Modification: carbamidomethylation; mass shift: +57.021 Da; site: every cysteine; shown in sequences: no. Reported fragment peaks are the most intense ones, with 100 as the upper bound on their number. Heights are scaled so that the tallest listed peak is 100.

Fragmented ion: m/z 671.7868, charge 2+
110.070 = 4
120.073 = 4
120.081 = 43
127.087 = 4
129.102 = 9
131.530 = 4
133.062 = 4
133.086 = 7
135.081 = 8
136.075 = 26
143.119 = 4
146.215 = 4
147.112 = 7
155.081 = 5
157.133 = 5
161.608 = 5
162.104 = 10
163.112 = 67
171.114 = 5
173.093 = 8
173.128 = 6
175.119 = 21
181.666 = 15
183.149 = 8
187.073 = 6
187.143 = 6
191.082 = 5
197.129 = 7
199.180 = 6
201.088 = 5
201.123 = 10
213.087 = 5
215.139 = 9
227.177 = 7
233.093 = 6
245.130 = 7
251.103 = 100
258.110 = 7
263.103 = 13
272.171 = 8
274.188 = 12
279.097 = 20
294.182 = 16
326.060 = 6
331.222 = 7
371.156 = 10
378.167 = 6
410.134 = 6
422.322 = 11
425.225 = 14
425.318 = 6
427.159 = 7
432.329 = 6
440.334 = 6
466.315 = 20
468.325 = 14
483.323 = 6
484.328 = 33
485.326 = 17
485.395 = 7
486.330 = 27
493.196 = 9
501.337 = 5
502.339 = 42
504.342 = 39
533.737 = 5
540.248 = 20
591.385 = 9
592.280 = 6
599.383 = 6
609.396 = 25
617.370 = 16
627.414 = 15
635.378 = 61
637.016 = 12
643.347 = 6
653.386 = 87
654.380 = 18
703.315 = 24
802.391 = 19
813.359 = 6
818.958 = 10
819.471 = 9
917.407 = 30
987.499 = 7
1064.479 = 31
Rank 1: DYFDVYDMFK
Confidence: near certain
PTMs: none; Molecular formula: C64H83N11O19S; Monoisotopic mass: 1341.5587 Da; Intensity explained: 30%; Species: Mycobacterium tuberculosis; Measured neutral mass: 1341.559 Da; Order taken from the database: D1-Y2
Matched peaks:
  147.112 y1
  294.182 y2
  425.225 y3
  540.248 y4
  703.315 y5
  802.391 y6
  917.407 y7
  1064.479 y8
  279.097 b2
  129.102 y1-H2O
  251.103 a2
  378.167 int(DVY)
  493.196 int(DVYD)
  120.081 imm. F
  136.075 imm. Y

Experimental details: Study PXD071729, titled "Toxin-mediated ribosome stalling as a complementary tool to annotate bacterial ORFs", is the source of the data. The sample under study is from Mycobacterium tuberculosis H37Rv. Enzymatic digestion was performed using trypsin. Mass spectrometer: Orbitrap Eclipse.